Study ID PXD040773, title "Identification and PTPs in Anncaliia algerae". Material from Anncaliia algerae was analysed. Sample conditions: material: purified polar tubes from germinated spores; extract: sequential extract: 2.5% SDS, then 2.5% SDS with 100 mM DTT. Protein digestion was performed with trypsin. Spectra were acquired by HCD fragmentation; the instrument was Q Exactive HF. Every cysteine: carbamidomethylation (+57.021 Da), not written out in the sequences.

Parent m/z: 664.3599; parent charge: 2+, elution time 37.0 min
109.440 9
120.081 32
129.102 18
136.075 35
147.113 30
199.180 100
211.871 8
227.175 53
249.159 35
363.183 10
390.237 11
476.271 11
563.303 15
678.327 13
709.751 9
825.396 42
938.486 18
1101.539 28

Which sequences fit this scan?
LIYIFDSLSEK
Posterior probability: 0.99
Also possible: -

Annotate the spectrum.
120.081 immonium F, 129.102 y1-H2O, 136.075 immonium Y, 147.113 y1, 199.180 a2, 227.175 b2, 363.183 y3, 390.237 b3, 476.271 y4, 563.303 y5, 678.327 y6, 825.396 y7, 938.486 y8, 1101.539 y9

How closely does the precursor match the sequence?
Against the calculated m/z of 664.3608, the error is -1.4 ppm.